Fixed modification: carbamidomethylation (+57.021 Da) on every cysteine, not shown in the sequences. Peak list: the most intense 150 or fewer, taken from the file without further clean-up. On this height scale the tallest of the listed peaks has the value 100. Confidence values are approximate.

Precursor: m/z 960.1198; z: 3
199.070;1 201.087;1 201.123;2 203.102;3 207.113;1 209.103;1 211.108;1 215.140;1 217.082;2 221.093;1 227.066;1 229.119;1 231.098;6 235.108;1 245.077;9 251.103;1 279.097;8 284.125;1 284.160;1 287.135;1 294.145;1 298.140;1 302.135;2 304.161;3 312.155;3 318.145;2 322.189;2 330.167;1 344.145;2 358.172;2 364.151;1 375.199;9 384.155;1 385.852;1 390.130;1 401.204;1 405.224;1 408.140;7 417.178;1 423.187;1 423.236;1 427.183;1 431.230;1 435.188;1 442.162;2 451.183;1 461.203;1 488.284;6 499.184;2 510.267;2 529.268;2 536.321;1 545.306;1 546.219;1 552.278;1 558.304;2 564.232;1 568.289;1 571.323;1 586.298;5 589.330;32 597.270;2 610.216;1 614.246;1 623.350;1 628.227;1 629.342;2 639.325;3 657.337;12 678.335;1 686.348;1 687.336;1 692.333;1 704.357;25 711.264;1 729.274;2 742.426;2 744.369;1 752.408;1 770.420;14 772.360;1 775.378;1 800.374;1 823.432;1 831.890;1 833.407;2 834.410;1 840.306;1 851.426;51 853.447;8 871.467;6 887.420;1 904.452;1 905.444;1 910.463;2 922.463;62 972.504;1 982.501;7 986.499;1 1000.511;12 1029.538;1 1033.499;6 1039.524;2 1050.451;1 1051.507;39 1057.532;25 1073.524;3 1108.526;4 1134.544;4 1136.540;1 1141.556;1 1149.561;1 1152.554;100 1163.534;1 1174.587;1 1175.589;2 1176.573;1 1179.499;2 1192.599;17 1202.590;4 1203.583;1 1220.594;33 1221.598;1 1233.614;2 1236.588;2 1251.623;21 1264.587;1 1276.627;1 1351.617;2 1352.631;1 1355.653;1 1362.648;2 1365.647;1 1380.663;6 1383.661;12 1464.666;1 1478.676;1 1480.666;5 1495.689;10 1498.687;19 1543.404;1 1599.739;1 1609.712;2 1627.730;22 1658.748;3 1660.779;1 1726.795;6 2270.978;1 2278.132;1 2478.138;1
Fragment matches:
304.161,y2+
375.199,y3+
488.284,y4+
589.330,y5+
704.357,y6+
851.426,y7+
922.463,y8+
1051.507,y9+
1152.554,y10+
1251.623,y11+
1380.663,y12+
1495.689,y13+
1658.748,y14+
235.108,b2+
586.298,b5+
657.337,b6+
770.420,b7+
871.467,b8+
1000.511,b9+
1057.532,b10+
529.268,b10++
1220.594,b11+
1383.661,b12+
692.333,b12++
1498.687,b13+
1627.730,b14+
1726.795,b15+
287.135,y2-NH3+
358.172,y3-NH3+
571.323,y5-H2O+
686.348,y6-H2O+
687.336,y6-NH3+
833.407,y7-H2O+
904.452,y8-H2O+
1033.499,y9-H2O+
1134.544,y10-H2O+
1233.614,y11-H2O+
1362.648,y12-H2O+
1478.676,y13-NH3+
318.145,b3-H2O+
431.230,b4-H2O+
568.289,b5-H2O+
639.325,b6-H2O+
752.408,b7-H2O+
982.501,b9-H2O+
1039.524,b10-H2O+
1202.590,b11-H2O+
1365.647,b12-H2O+
1480.666,b13-H2O+
1609.712,b14-H2O+
207.113,a2+
558.304,a5+
629.342,a6+
742.426,a7+
1029.538,a10+
1192.599,a11+
1599.739,a14+
199.070,int(DT-H2O)
201.087,int(EA)
201.123,int(VT)
203.102,int(TE-CO)
209.103,int(HA)
211.108,int(EV-H2O)
215.140,int(TI)
217.082,int(DT)
221.093,int(GY)
227.066,int(DE-H2O)
229.119,int(EV)
231.098,int(TE)
245.077,int(DE)
251.103,int(YD-CO)
279.097,int(YD)
284.125,int(TEA-H2O)
302.135,int(TEA)
312.155,int(EVT-H2O)
322.189,int(IHA)
330.167,int(EVT)
344.145,int(DEV)
364.151,int(FDT)
384.155,int(GYY)
390.130,int(YDE-H2O)
401.204,int(LTEG)
408.140,int(YDE)
423.236,int(TIHA)
435.188,int(AFDT)
442.162,int(YYD)
451.183,int(TEGY)
499.184,int(GYYD)
834.410,y7-H2O+ 13C
1203.583,b11-H2O+ 13C
1221.598,b11+ 13C
Best candidate: FSTIHALTEGYYDEVTEAFDTIAER
Match confidence: very strong, 99%
Next best: -
Modifications: none; Calculated mass: 2877.3345 Da; Precursor mass error: +1.1 ppm; Intensity explained: 91%; Cleavages seen: 20 of 24; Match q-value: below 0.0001; Measured neutral mass: 2877.338 Da; Stretches of unproven order: F1-S2, T3-H5, E24-R25

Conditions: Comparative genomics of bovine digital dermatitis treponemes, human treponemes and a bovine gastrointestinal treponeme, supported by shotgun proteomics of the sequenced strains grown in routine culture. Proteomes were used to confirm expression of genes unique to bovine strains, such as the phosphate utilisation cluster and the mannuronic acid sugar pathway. Digest: trypsin. The data come from Q Exactive.